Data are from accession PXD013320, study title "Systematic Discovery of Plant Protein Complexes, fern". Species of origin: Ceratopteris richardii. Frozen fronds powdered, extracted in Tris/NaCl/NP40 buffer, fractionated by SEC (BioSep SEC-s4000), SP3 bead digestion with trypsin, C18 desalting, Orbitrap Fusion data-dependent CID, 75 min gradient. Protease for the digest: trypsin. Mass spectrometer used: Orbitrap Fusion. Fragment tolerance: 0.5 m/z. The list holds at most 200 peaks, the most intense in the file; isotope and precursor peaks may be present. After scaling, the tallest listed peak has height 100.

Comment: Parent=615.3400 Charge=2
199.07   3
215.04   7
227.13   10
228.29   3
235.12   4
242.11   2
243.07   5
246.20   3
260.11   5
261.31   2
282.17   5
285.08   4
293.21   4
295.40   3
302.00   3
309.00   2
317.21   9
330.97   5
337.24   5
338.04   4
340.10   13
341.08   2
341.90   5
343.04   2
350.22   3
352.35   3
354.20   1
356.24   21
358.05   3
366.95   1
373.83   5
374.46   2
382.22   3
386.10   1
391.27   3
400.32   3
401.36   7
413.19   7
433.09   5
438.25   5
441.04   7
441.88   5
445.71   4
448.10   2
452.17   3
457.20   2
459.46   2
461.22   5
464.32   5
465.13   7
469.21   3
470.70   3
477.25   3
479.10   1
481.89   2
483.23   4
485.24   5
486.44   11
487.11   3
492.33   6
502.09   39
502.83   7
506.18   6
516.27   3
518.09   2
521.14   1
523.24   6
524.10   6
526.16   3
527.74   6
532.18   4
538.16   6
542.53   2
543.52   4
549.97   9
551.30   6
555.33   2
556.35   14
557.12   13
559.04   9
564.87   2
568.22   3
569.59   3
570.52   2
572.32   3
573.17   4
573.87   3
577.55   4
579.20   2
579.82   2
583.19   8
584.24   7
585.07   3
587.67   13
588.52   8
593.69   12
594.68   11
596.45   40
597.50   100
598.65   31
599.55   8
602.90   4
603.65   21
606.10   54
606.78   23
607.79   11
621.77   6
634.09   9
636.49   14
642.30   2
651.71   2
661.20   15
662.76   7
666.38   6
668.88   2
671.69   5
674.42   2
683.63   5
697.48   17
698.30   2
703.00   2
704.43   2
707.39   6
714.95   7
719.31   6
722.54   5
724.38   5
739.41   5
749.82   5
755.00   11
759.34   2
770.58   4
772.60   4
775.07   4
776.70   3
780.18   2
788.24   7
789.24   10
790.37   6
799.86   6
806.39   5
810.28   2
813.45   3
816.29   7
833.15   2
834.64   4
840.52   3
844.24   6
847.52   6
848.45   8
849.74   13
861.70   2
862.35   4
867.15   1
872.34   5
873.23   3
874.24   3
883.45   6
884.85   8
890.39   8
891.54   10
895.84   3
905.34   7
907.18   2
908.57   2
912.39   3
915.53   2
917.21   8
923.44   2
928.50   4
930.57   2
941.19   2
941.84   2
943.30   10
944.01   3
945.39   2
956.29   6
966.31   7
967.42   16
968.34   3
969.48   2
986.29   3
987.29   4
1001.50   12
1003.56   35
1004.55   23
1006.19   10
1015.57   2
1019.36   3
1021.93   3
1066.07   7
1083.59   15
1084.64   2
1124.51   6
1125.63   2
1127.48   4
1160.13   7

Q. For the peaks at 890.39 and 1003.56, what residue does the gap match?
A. Gap of 113.17 observed, consistent with residue mass 113.08 for leucine or isoleucine (L/I).

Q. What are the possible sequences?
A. LIITQEANAEK
Confidence: almost certain, 99%

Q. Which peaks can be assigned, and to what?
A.
227.13: b2
340.10: b3
461.22: y4
502.09: y9++
559.04: y10++
606.10: precursor-H2O++
661.20: y6
789.24: y7
790.37: y7 13C
883.45: b8
890.39: y8
1003.56: y9
1004.55: y9 13C
1083.59: b10
1084.64: b10 13C

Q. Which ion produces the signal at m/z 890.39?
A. The ion y8 accounts for m/z 890.39: the last 8 residues (TQEANAEK), charge 1+.

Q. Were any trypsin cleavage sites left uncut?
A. Missed sites: 0.